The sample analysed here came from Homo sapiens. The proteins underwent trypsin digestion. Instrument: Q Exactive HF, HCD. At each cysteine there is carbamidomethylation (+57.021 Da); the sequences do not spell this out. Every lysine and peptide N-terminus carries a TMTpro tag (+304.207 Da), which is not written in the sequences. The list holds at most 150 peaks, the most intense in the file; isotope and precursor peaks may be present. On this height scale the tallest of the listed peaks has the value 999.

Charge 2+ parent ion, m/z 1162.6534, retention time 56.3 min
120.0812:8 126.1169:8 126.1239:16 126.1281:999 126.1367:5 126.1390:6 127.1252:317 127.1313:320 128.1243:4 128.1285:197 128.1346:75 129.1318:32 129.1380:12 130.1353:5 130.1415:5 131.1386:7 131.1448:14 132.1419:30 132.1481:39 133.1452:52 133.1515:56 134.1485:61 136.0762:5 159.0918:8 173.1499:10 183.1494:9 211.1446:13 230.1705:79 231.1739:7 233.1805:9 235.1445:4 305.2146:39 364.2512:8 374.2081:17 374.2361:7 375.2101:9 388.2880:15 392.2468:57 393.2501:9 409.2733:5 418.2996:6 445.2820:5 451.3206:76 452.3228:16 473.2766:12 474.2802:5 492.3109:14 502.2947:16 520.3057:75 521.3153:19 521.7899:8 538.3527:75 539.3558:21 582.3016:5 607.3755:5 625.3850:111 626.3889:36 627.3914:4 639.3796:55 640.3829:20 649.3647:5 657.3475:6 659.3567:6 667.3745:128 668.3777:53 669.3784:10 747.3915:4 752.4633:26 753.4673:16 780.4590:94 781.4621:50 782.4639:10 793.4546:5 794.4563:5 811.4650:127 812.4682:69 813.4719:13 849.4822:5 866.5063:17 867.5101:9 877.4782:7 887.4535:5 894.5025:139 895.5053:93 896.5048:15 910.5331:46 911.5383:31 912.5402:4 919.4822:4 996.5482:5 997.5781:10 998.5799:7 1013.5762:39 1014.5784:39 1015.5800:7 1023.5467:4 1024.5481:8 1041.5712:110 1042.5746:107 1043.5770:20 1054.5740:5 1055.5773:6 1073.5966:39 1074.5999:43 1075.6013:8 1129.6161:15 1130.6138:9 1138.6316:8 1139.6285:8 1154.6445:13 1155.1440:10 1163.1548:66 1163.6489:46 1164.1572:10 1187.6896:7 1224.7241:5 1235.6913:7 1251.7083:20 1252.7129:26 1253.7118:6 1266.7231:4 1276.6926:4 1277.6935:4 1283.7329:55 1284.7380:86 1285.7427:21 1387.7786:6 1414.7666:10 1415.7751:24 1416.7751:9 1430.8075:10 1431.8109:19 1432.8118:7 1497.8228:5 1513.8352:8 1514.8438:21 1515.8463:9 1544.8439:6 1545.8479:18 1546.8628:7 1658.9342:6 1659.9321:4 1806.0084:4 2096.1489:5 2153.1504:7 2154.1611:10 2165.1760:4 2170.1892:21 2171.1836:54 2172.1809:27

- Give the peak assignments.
  451.3206 (y1 +K), 538.3527 (y2 +S), 625.3850 (y3 +S), 811.4650 (y4 +W), 910.5331 (y5 +V), 1073.5966 (y6 +Y), 1283.7329 (y8 +PI), 1430.8075 (y9 +F), 1544.8439 (y10 +N), 392.2468 (b1 +S), 520.3057 (b2 +Q), 667.3745 (b3 +F), 780.4590 (b4 +I), 894.5025 (b5 +N), 1041.5712 (b6 +F), 1138.6316 (b7 +P), 1251.7083 (b8 +I), 1414.7666 (b9 +Y), 1513.8352 (b10 +V), 607.3755 (y3-H2O), 793.4546 (y4-H2O), 1055.5773 (y6-H2O), 502.2947 (b2-H2O), 649.3647 (b3-H2O), 877.4782 (b5-NH3), 1024.5481 (b6-NH3), 364.2512 (a1), 492.3109 (a2), 639.3796 (a3), 752.4633 (a4), 866.5063 (a5), 1013.5762 (a6), 183.1494 (PI-CO internal), 211.1446 (PI internal), 374.2081 (PIY internal), 473.2766 (PIYV internal), 659.3567 (PIYVW internal), 120.0812 (immonium F), 136.0762 (immonium Y), 159.0918 (immonium W), 305.2146 (whole tag), 126.1169 (reporter), 126.1239 (reporter), 126.1281 (reporter), 126.1367 (reporter), 127.1252 (reporter), 127.1313 (reporter), 128.1243 (reporter), 128.1285 (reporter), 128.1346 (reporter), 129.1318 (reporter), 129.1380 (reporter), 130.1353 (reporter), 130.1415 (reporter), 131.1386 (reporter), 131.1448 (reporter), 132.1419 (reporter), 132.1481 (reporter), 133.1452 (reporter), 133.1515 (reporter), 134.1485 (reporter), 375.2101 (PIY internal iso1), 393.2501 (b1 iso1), 452.3228 (y1 iso1), 474.2802 (PIYV internal iso1), 539.3558 (y2 iso1), 626.3889 (y3 iso1), 627.3914 (y3 iso2), 640.3829 (a3 iso1), 668.3777 (b3 iso1), 669.3784 (b3 iso2), 753.4673 (a4 iso1), 781.4621 (b4 iso1), 782.4639 (b4 iso2), 812.4682 (y4 iso1), 813.4719 (y4 iso2), 867.5101 (a5 iso1), 895.5053 (b5 iso1), 896.5048 (b5 iso2), 911.5383 (y5 iso1), 912.5402 (y5 iso2), 1014.5784 (a6 iso1), 1015.5800 (a6 iso2), 1042.5746 (b6 iso1), 1043.5770 (b6 iso2), 1074.5999 (y6 iso1), 1075.6013 (y6 iso2), 1139.6285 (b7 iso1), 1252.7129 (b8 iso1), 1253.7118 (b8 iso2), 1284.7380 (y8 iso1), 1285.7427 (y8 iso2)

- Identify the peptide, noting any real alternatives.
  SQFINFPIYVWSSK
Conf.: firm, 99%
Next best: none found

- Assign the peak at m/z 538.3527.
  The ion y2 gives the peak at m/z 538.3527; it corresponds to the last 2 residues (SK), charge 1+.

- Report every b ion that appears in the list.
  b1, b2, b3, b4, b5, b6, b7, b8, b9 and b10.

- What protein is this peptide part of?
  Endoplasmin (HSP90B1, P14625), residues 272 to 285.

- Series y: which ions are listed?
  y1, y2, y3, y4, y5, y6, y8, y9 and y10.